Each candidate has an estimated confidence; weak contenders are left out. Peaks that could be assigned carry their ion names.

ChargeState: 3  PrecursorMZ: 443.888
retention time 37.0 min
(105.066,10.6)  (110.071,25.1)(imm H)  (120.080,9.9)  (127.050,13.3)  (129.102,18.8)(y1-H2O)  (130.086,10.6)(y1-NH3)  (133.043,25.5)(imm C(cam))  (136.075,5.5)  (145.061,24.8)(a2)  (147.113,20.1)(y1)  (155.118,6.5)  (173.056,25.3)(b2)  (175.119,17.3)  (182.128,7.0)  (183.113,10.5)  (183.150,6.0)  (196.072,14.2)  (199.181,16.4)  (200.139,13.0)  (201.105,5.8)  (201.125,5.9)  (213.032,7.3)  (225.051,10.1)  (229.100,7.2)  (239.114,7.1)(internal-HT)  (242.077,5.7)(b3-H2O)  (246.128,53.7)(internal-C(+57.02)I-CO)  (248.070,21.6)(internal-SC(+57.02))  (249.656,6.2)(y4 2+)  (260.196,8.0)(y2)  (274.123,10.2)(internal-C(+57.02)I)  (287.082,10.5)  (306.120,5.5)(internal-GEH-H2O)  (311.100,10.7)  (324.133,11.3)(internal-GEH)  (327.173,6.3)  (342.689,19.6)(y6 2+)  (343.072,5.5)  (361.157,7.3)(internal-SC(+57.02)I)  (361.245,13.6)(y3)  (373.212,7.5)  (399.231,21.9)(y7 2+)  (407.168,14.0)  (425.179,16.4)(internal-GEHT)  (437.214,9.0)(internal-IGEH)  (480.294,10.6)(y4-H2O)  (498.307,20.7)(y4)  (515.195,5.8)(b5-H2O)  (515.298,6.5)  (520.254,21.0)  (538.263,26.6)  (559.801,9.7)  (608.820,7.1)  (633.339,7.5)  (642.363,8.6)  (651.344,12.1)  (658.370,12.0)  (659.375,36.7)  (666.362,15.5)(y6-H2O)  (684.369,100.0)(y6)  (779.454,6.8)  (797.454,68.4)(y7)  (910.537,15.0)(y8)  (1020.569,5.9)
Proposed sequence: DGSC(+57.02)IIGEHTLK
Probability: 99%
Lower-ranked matches: none
Calculated mass: 1328.6395 Da | Explained intensity: 61% | Backbone bonds with an ion: 8 of 11 | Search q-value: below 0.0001 | Protein's organism: Toxoplasma gondii | Order not fixed by the main ion series: D1-G2, S3-C4, G7-E8

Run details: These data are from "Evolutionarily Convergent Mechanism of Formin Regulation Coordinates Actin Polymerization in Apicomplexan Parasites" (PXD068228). The sample comes from Toxoplasma gondii ME49. Sample conditions: strain: ME49; extract: in-gel tryptic digest. The proteins underwent trypsin digestion. Instrument: Orbitrap Eclipse.